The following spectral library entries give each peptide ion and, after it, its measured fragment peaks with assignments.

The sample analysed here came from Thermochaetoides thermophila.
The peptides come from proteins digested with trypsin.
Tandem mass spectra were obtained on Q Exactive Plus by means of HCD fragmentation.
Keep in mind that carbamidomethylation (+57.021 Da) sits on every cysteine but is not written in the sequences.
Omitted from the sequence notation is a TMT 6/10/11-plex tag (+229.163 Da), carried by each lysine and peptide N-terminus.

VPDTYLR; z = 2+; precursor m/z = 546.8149
136.075 10 Imm-Y
158.092 5 y1-NH3
169.133 17
173.149 4
173.471 5
175.119 28 y1
197.128 6
212.103 5
228.098 4
230.170 44 cleaved tag
271.176 7 y2-NH3
294.147 13
301.207 8
301.243 25 a1
310.102 5
328.113 7
329.238 40 b1
345.197 6
376.194 4
376.275 8
399.150 6
414.290 9
445.767 8
454.772 13
471.312 31
473.327 6
490.236 8
520.328 5
524.798 4
541.317 32 b3
552.312 47 y4
556.400 9
564.336 12
570.262 8
584.396 35
584.820 6
587.288 100
633.413 4
642.365 17 b4
677.420 6
686.357 7
699.422 18
728.447 4
747.370 4 y6-NH3
747.496 4
756.444 30
764.392 60 y6
777.433 7 a5
783.409 52
805.428 21 b5
813.465 8
829.496 10
839.481 15
857.492 22
862.532 4
863.457 6
918.511 7 b6
920.483 6
935.479 9
935.573 5
936.583 20
937.499 16
937.574 16
938.501 40
Confidence in the match: 95%

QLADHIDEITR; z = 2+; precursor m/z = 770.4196
110.071 5 Imm-H
173.149 3
175.119 23 y1
175.156 3
230.170 27 cleaved tag
248.180 5
259.140 5 y2-NH3
276.166 5 y2
330.233 13 a1
358.160 3 int IDE
358.228 39 b1
383.723 4
389.250 15 y3
397.721 13 b5++
443.317 4 a2
454.262 3 b6++
471.312 18 b2
500.282 4 y4-H2O
511.776 21 b7++
518.292 64 y4
542.349 12 b3
559.377 3
562.299 8
576.297 38 b8++
616.292 3 y5-NH3
618.843 3
632.840 7 b9++
633.319 10 y5
656.374 5
657.376 81 b4
674.360 4 b10-H2O++
683.367 3 b10++
703.888 3
704.388 3
732.375 4
740.405 3
746.404 7 y6
748.407 6
753.396 3
761.414 23 precursor-H2O++
761.910 35 precursor-NH3++
766.440 4 a5
794.436 20 b5
803.407 4
866.438 5 y7-NH3
883.462 100 y7
902.476 3
907.520 8 b6
981.468 3 y8-NH3
998.489 14 y8
1022.546 33 b7
1069.526 22 y9
1151.588 9 b8
1182.610 27 y10
1264.672 4 b9
1293.646 4
1310.671 8
1347.708 3 b10-H2O
1364.684 3
1365.691 6
1367.695 4
1381.708 7
1382.707 29
1383.709 32
Confidence in the match: 99%

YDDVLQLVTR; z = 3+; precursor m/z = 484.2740
110.071 2
120.080 2
136.075 1 Imm-Y
158.092 2 y1-NH3
173.470 3
175.118 8 y1
183.122 3
185.164 2 int VL-CO
187.107 2
197.128 1
213.159 1 int VL
214.154 1 int LQ-CO
225.123 1
230.170 4 cleaved tag
231.631 1
240.636 2
242.077 1
242.149 7 int LQ
248.180 2
254.633 1
259.139 5 y2-NH3
276.166 6 y2
299.686 4 y5-H2O++
312.147 1
313.113 2
329.673 1
338.677 1
341.218 1 int VLQ
347.682 1
355.233 2 int LQL
358.206 1 y3-NH3
365.237 9 y6++
375.234 14 y3
376.274 9
433.296 2
441.748 1
475.343 3
477.266 1
488.318 25 y4
505.316 2
508.259 13 b2
523.342 5
525.286 1
530.348 1
551.302 1
588.426 1
598.366 4 y5-H2O
599.349 10 y5-NH3
605.275 2 b3-H2O
616.376 39 y5
620.308 3
622.283 4
623.286 100 b3
630.402 2
636.425 1
694.423 2
712.434 2 y6-NH3
722.354 33 b4
729.460 26 y6
733.392 3
828.533 1 y7
835.438 5 b5
864.432 2
Confidence in the match: 99%

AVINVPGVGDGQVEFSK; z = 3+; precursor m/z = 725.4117
110.071 5
120.080 10 Imm-F
136.075 5
155.081 12 int PG
159.091 5
173.466 15
186.087 6 int GQ
201.123 5 int VE-CO
226.154 10
229.093 4
229.118 6 int VE
230.170 22 cleaved tag
248.180 13
254.149 10 int VPG
301.113 5 int DGQ
301.207 5 b1
311.170 6 int NVP
340.124 5
358.135 5 int GDGQ
363.738 6
365.237 5
376.275 43 y1
400.274 16 b2
426.197 18 int PGVGD
463.306 41 y2
482.234 4
483.216 5 int PGVGDG
490.315 4
500.245 14
504.334 5
513.360 18 b3
523.344 4
526.318 5
575.373 4
593.266 7
599.408 5 a4
610.375 62 y3
611.277 22
626.398 5
627.401 100 b4
671.907 6
690.400 5
698.475 24
710.345 5
716.370 5 y12-NH3++
718.411 4
721.407 10 y4-H2O
728.450 9
728.949 9
738.413 5
739.418 91 y4
838.485 47 y5
839.388 4
850.422 4
862.508 6
880.544 28 b7
951.617 5 a8
966.549 5 y6
979.614 20 b8
1023.566 11 y7
1036.635 6 b9
1138.591 4 y8
1195.612 17 y9
1208.675 4 b11
Confidence in the match: 99%

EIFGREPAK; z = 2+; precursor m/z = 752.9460
110.071 3
149.750 2
158.136 3
173.149 3
173.467 12
175.118 6
230.169 25 cleaved tag
248.180 7
331.217 4 a1
344.212 4
359.212 15 b1
376.275 9 y1
447.311 2 y2
472.295 9 b2
500.302 2
544.365 21 y3
573.845 16 y8++
574.316 5
579.275 3
619.362 3 b3
655.395 4 y4-H2O
665.371 3
665.872 3
673.406 8 y4
674.381 7
707.331 3
707.826 6
722.928 7
730.436 3
731.935 9
732.438 9
735.926 2
743.940 13 precursor-H2O++
744.435 100 precursor-NH3++
746.686 4
747.017 5
790.465 6
815.459 3 b5-NH3
832.487 7 b5
841.422 3
842.421 5
869.503 3 y6-NH3
886.531 5 y6
906.897 3
933.535 7 a6
944.502 6 b6-NH3
956.430 2
961.529 10 b6
1016.569 4 y7-NH3
1033.597 8 y7
1041.973 2
1049.977 2
1050.477 8
1050.976 14
1129.626 6 b8
1146.682 11 y8
1147.647 8
1148.634 3
1258.697 2
1275.724 11
1329.737 4
1330.737 13
1346.763 20
1347.759 69
Confidence in the match: 99%

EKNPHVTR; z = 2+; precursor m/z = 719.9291
112.087 3 Imm-R-NH3
142.637 3
142.747 3
155.125 7
156.122 5
173.149 3
173.461 5
173.470 17
175.118 27 y1
230.169 15 cleaved tag
276.166 6 y2
331.216 3 a1
359.211 6 b1
375.232 3 y3
415.761 3
518.817 18
523.811 3 b5-H2O++
532.316 4 y7-NH3++
532.815 34 b5++
540.826 15 y7++
568.352 4
573.340 3 b6-H2O++
582.349 28 b6++
592.317 4 y5-NH3
609.345 16 y5
623.866 5 b7-H2O++
632.870 7 b7++
634.360 4
641.383 8
641.873 9
642.871 11
680.905 4
688.475 3 a2
689.410 5
689.913 22
697.916 11
702.410 3
702.905 6
706.361 6 y6-NH3
710.920 18 precursor-H2O++
711.417 75 precursor-NH3++
716.469 7 b2
723.390 8 y6
733.498 5
802.519 3 a3
830.511 22 b3
1036.626 3 a5
1064.624 9 b5
1080.643 11 y7
1128.623 3
1135.707 3
1163.689 6 b6
1209.686 14
1220.719 5
1221.695 3
1223.707 3
1237.730 3
1263.703 6
1264.721 15
1267.709 12
1280.724 21
1281.724 61
1283.733 71
1284.733 100
Confidence in the match: 99%